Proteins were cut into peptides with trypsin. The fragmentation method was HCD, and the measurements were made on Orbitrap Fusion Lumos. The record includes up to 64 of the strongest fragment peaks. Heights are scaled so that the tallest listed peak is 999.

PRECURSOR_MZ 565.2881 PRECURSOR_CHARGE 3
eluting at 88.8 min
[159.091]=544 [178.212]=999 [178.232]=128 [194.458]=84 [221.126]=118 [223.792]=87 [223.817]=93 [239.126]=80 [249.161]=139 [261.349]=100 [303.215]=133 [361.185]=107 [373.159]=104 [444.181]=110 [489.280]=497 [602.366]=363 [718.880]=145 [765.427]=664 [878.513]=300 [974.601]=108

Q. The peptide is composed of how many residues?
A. Peptide length = 12 residues.

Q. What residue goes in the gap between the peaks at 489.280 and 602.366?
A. A difference of 113.086 is observed; it matches leucine or isoleucine (L/I), residue mass 113.084.

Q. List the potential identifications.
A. QEWWWLYIADRK
Probability correct: 99%

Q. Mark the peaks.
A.
y6	765.427
imm(W)	159.091
y4	489.280
y5	602.366
y7	878.513
y10++	718.880
y2	303.215

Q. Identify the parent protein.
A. Translocation protein SEC63 homolog (SEC63, Q9UGP8), residues 648 to 659.

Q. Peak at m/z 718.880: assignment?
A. The ion at m/z 718.880 is y10++, corresponding to the last 10 residues (WWWLYIADRK), charge 2+.

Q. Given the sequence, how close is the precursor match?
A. Theoretical m/z 565.2877; mass error +0.7 ppm.

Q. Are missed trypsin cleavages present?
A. 1; cleavage was missed after R11.